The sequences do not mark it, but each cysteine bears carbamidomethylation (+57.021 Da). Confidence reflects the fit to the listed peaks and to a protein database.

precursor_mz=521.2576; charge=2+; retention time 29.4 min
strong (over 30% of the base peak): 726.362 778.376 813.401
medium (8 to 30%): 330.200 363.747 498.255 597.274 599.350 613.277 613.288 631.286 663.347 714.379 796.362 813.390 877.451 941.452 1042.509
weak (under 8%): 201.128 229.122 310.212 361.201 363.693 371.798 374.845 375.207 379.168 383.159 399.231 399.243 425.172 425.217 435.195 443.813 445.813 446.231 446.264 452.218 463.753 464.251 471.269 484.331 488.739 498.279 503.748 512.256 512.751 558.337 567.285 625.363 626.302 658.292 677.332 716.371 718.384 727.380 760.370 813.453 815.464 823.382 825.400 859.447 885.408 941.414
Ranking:
1. DLSLDHWR, probability 99%
PTMs: none | Intensity explained: 34% | Bond coverage: 6 of 7 | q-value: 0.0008 | Source protein: D-xylose 1-dehydrogenase (CCNA_03279, A0A0H3CBY5) | Residues: 103-110 | Order not fixed by the main ion series: W7-R8
Interpreted peaks: y2 at 361.201 | y3 at 498.255 | y4 at 613.288 | y5 at 726.362 | y5^2+ at 363.693 | y6 at 813.401 | y7^2+ at 463.753 | b2 at 229.122 | y6-NH3 at 796.362 | a2 at 201.128 | parent-H2O^2+ at 512.256 | parent-NH3^2+ at 512.751

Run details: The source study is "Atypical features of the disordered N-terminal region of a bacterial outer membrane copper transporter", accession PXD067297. Biological source: Caulobacter vibrioides NA1000. The sample: strain: NA1000; medium: PYE. The protein sample was treated with trypsin for digestion. The measurements were made on timsTOF Pro.